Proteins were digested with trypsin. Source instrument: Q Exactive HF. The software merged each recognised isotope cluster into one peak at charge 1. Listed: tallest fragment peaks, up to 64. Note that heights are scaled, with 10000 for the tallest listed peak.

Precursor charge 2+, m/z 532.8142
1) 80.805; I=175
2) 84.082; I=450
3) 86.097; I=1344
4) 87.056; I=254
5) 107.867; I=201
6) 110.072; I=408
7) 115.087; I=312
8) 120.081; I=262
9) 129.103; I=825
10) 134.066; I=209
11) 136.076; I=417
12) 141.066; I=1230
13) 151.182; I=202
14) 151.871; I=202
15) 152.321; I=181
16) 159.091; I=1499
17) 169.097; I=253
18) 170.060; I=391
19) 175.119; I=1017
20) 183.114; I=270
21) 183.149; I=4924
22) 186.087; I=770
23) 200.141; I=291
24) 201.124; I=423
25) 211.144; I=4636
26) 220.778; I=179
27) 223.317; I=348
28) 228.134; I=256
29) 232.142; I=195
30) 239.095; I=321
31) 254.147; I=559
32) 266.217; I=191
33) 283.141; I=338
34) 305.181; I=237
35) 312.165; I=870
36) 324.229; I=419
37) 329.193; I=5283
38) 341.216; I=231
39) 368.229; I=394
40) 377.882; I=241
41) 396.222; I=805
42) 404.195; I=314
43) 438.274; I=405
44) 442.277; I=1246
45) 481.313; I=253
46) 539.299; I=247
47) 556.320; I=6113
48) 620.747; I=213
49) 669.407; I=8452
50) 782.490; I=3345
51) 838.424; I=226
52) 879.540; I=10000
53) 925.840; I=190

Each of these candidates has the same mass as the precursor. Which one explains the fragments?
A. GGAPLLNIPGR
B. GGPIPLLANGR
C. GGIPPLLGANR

A fits best. Ion matches (b and y): 11 for A, 2 for B and 2 for C.

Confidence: very high
Assigned peaks: 86.097 [imm L/I]; 87.056 [a2]; 169.097 [int AP]; 175.119 [y1]; 183.149 [int PL-CO]; 186.087 [b3]; 200.141 [int LN-CO]; 211.144 [int PL]; 228.134 [int LN]; 232.142 [y2]; 283.141 [b4]; 312.165 [y3-NH3]; 324.229 [int PLL]; 329.193 [y3]; 341.216 [int LLN]; 368.229 [a5]; 396.222 [b5]; 438.274 [int PLLN]; 442.277 [y4]; 539.299 [y5-NH3]; 556.320 [y5]; 669.407 [y6]; 782.490 [y7]; 879.540 [y8]